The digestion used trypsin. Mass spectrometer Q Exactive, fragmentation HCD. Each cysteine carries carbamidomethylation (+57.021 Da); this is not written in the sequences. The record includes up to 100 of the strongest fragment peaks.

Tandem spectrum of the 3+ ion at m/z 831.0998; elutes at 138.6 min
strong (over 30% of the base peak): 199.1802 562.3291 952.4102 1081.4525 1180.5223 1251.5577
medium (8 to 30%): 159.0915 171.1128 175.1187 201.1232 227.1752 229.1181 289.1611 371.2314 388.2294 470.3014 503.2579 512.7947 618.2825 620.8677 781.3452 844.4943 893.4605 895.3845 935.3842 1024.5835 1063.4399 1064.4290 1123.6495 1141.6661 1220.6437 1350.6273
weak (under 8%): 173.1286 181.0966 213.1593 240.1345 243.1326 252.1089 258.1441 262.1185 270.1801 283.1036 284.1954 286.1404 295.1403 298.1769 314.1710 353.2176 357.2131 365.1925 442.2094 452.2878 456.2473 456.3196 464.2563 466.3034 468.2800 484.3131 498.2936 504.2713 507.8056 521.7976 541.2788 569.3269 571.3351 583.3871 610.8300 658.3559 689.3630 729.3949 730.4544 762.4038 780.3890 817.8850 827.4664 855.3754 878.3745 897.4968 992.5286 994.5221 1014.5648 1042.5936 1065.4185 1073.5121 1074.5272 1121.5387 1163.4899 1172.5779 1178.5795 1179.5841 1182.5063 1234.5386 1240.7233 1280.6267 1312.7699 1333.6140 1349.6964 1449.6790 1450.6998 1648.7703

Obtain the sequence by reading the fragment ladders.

The 3+ precursor ion, m/z 831.0998, has neutral mass 2490.278 Da.

From a start of water plus a proton (19.018), the y ions read from the C-terminal end:
y1 175.1187: +156.1009 = R
y2 289.1611: +114.0424 = N
y3 388.2294: +99.0683 = V
y4 503.2579: +115.0285 = D
y5 618.2825: +115.0246 = D
y6 781.3452: +163.0627 = Y
y7 895.3845: +114.0393 = N
y8 952.4102: +57.0257 = G
y9 1081.4525: +129.0423 = E
y10 1180.5223: +99.0698 = V
y11 1251.5577: +71.0354 = A
y12 1350.6273: +99.0696 = V
Remainder from the last y ion to MH+: 1140.66 = a stretch of undetermined residues

b ions read from the N-terminal end; the starting point is a proton (1.007):
b2 227.1752: +226.1679 = tentatively L/I + L/I
b3 284.1954: +57.0202 = G
b4 371.2314: +87.0360 = S
b5 484.3131: +113.0817 = L/I
b6 583.3871: +99.0740 = V
b7 730.4544: +147.0673 = F
b8 844.4943: +114.0399 = N
b10 1042.5936: +198.0993 = a gap that may be P + T (this step gives no order)
b11 1141.6661: +99.0725 = V
b12 1240.7233: +99.0572 = V

Result: [gap 226.1679]GSLVFN[gap 198.0993]VVAVEGNYDDVNR, incomplete where a mass is shown. L = Leu or Ile.

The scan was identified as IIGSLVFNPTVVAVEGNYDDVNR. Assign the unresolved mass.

The gap of 226.1679 is II, calculated 226.168.
The gap of 198.0993 is PT, calculated 198.100.
Peptide mass: 2490.275 Da (calculated).

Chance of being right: 0.99
Interpreted peaks: 175.1187 (y1), 289.1611 (y2), 388.2294 (y3), 503.2579 (y4), 618.2825 (y5), 781.3452 (y6), 895.3845 (y7), 952.4102 (y8), 1081.4525 (y9), 1180.5223 (y10), 1251.5577 (y11), 1350.6273 (y12), 227.1752 (b2), 284.1954 (b3), 371.2314 (b4), 484.3131 (b5), 583.3871 (b6), 730.4544 (b7), 844.4943 (b8), 1042.5936 (b10), 1141.6661 (b11), 1240.7233 (b12), 935.3842 (y8-NH3), 1063.4399 (y9-H2O), 1064.4290 (y9-NH3), 1163.4899 (y10-NH3), 1234.5386 (y11-NH3), 1333.6140 (y12-NH3), 353.2176 (b4-H2O), 466.3034 (b5-H2O), 827.4664 (b8-NH3), 1024.5835 (b10-H2O), 1123.6495 (b11-H2O), 199.1802 (a2), 456.3196 (a5), 171.1128 (internal IG), 173.1286 (internal SL-CO), 201.1232 (internal SL), 213.1593 (internal LV), 229.1181 (internal VE), 240.1345 (internal IGS-H2O), 258.1441 (internal IGS), 262.1185 (internal FN), 270.1801 (internal VVA), 286.1404 (internal VEG), 298.1769 (internal PTV), 357.2131 (internal GSLV), 468.2800 (internal PTVVA)